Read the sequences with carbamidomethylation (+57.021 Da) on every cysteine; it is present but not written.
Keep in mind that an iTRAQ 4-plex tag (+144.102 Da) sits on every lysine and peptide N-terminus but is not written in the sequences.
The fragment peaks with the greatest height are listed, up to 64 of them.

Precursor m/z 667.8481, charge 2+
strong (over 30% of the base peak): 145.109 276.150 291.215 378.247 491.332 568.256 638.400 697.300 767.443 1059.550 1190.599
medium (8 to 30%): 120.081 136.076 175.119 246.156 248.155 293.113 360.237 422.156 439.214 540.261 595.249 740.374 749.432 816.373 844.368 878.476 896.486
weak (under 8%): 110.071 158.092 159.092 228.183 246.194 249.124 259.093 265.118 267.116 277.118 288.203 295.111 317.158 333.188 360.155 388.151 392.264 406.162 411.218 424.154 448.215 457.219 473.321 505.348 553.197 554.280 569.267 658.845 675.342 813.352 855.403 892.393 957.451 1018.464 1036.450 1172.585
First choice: MYEEFLSK (99%)
Calculated monoisotopic mass: 1333.6832 Da
Explained intensity: 76%
Neutral mass: 1333.682 Da
Order not shown by the fragments: none
Assigned peaks:
| m/z | ion |
|---|---|
| 120.081 | imm F |
| 136.076 | imm Y |
| 145.109 | whole tag |
| 248.155 | a1 |
| 249.124 | internal-EF-CO |
| 259.093 | internal-EE |
| 265.118 | internal-YE-CO |
| 276.150 | b1 |
| 277.118 | internal-EF |
| 291.215 | y1 |
| 293.113 | internal-YE |
| 360.237 | y2-H2O |
| 378.247 | y2 |
| 388.151 | internal-EEF-H2O |
| 406.162 | internal-EEF |
| 411.218 | a2 |
| 422.156 | internal-YEE |
| 439.214 | b2 |
| 473.321 | y3-H2O |
| 491.332 | y3 |
| 540.261 | a3 |
| 568.256 | b3 |
| 638.400 | y4 |
| 658.845 | prec-H2O 2+ |
| 697.300 | b4 |
| 749.432 | y5-H2O |
| 767.443 | y5 |
| 816.373 | a5 |
| 844.368 | b5 |
| 878.476 | y6-H2O |
| 896.486 | y6 |
| 957.451 | b6 |
| 1059.550 | y7 |

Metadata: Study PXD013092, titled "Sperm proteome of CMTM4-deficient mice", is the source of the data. The sample analysed here came from Mus musculus. Proteolytic enzyme: trypsin. What were the spectra measured on? Q Exactive.